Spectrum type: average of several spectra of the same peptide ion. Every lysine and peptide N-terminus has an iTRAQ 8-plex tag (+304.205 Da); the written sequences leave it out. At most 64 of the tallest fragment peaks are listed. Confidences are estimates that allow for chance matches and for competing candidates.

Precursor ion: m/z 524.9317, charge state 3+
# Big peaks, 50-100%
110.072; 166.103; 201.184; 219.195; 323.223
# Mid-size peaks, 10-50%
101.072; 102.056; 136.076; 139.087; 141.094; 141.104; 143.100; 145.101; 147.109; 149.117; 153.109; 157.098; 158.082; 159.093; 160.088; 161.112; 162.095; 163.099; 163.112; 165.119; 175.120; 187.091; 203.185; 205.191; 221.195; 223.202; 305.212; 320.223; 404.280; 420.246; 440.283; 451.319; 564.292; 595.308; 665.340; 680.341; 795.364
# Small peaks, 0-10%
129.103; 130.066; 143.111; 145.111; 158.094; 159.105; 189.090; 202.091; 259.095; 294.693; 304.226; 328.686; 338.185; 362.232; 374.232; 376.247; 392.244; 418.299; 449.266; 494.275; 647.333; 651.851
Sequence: SGDTLDGETAFR [high]
Share of listed intensity explained: 15%
Assignments:
| m/z | ion |
|---|---|
| 102.056 | E immonium |
| 158.094 | y1-NH3+ |
| 175.120 | y1+ |
| 305.212 | intact tag |
| 392.244 | b1+ |
| 449.266 | b2+ |
| 494.275 | y4+ |
| 564.292 | b3+ |
| 647.333 | b4-H2O+ |
| 665.340 | b4+ |
| 680.341 | y6+ |
| 795.364 | y7+ |

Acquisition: Organism(s): Escherichia coli. Fragmentation type: HCD.